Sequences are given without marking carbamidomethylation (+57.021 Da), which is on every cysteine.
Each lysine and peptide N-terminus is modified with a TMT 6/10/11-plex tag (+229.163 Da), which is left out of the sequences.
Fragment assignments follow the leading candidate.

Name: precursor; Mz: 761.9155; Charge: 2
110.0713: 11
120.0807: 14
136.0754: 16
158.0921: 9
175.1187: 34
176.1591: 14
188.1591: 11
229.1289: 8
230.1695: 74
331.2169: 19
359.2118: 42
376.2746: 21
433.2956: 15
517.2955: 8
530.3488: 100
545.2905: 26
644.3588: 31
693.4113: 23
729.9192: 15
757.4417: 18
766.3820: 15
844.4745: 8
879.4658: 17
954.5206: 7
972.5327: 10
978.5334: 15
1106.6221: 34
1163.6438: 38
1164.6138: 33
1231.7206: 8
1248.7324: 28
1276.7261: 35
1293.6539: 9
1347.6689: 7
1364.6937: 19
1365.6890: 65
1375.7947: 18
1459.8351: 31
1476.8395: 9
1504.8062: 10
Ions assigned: 175.1187 y1 +R; 766.3820 y7; 879.4658 y8 +I; 978.5334 y9 +V; 1164.6138 y10 +W; 359.2118 b1 +E; 545.2905 b2 +W; 644.3588 b3 +V; 757.4417 b4 +I; 844.4745 b5 +S; 972.5327 b6 +Q; 158.0921 y1-NH3; 229.1289 y2-NH3; 954.5206 b6-H2O; 331.2169 a1; 517.2955 a2; 120.0807 immonium F; 230.1695 cleaved tag
Possible sequences:
  EWVISQFGTAR (prob. 0.99)
Precursor mass error: +1.4 ppm; Matched intensity: 42%; Bond coverage: 7 of 10; Protein: Medium-chain acyl-CoA ligase ACSF2, mitochondrial (NEMVEDRAFT_v1g237955, A7RFX5); Position in protein: 134-144; Species: Nematostella vectensis; Observed mass: 1521.816 Da; Order not fixed by the main ion series: F7-A10

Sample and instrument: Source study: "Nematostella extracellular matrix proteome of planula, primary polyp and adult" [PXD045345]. The sample derives from Nematostella vectensis. Recorded for this sample: material: decellularized mesoglea (extracellular matrix). The enzyme used for digestion was trypsin. MS instrument: Q Exactive.